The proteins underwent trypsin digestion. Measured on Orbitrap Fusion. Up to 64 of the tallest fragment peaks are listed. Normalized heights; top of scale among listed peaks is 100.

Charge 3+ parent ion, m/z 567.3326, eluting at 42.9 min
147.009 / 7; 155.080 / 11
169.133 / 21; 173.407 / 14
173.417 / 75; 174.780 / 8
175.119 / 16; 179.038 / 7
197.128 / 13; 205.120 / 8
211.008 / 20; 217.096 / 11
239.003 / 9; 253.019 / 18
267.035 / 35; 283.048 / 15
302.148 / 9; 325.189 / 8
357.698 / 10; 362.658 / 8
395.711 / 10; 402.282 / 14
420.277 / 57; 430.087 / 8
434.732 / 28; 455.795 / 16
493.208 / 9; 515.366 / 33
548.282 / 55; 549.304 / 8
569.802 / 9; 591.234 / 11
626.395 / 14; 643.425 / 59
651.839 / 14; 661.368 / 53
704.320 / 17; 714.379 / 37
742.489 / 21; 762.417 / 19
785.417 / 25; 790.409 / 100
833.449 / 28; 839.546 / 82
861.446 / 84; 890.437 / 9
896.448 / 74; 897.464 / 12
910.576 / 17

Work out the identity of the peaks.
* 175.119 = y1 +R
* 402.282 = y3 +VK
* 515.366 = y4 +I
* 643.425 = y5 +Q
* 742.489 = y6 +V
* 839.546 = y7 +P
* 420.277 = y7^2
* 910.576 = y8 +A
* 455.795 = y8^2
* 548.282 = b4
* 661.368 = b5 +L
* 790.409 = b6 +E
* 395.711 = b6^2
* 861.446 = b7 +A
* 626.395 = y5-NH3
* 762.417 = a6
* 833.449 = a7
* 169.133 = PV-CO internal
* 197.128 = PV internal
* 325.189 = PVQ internal

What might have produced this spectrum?
#1 RYIDLEAPVQIVKR (0.99)

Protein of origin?
Small ribosomal subunit protein uS10 (RPS20, P38701), residues 89 to 102.

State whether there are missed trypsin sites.
2 in total, after R1 and K13.

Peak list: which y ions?
y1, y3, y4, y5, y6, y7 and y8.